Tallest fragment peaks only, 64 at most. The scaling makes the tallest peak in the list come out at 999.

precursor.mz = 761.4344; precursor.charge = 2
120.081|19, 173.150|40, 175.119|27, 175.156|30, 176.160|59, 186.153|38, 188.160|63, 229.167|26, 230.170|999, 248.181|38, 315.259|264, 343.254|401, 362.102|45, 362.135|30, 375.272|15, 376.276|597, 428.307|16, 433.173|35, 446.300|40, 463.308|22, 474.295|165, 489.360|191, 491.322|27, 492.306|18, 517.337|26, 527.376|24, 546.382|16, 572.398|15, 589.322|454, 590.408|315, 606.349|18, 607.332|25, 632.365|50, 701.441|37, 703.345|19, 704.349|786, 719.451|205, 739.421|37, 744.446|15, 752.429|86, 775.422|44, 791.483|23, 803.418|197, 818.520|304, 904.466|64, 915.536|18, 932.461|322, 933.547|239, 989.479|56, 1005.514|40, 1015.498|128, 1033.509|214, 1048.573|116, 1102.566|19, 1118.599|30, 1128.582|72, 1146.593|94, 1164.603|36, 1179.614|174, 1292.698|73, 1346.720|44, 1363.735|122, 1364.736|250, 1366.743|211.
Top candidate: [+229.1629]-LMDDVETIK[+229.1629]
Chance of being right: 99%
Monoisotopic mass: 1520.8526 Da | Precursor error: +1.1 ppm | Share of listed intensity explained: 81% | Cleavages seen: 8 of 8 | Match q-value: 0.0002 | Neutral mass: 1520.854 Da | Residues the ladder does not order: none
Annotated peaks: 230.170: whole tag; 315.259: a1; 343.254: b1; 362.102: int MDD; 376.276: y1; 446.300: a2; 474.295: b2; 489.360: y2; 572.398: y3-H2O; 589.322: b3; 590.408: y3; 701.441: y4-H2O; 704.349: b4; 719.451: y4; 752.429: prec-H2O++; 775.422: a5; 803.418: b5; 818.520: y5; 904.466: a6; 915.536: y6-H2O; 932.461: b6; 933.547: y6; 1005.514: a7; 1015.498: b7-H2O; 1033.509: b7; 1048.573: y7; 1118.599: a8; 1128.582: b8-H2O; 1146.593: b8; 1179.614: y8

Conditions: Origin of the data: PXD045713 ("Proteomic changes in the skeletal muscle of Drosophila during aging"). Sample origin: Drosophila melanogaster. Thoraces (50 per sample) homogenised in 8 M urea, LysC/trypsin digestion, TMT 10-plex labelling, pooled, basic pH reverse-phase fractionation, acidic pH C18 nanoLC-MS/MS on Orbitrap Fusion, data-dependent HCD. Recorded for this sample: run type: fraction series; strain: w1118; material: thorax (skeletal muscle), male; mixed conditions: age 1 week and 8 weeks; fraction: 13. The protein sample was treated with trypsin for digestion. Setup: Orbitrap Fusion, HCD.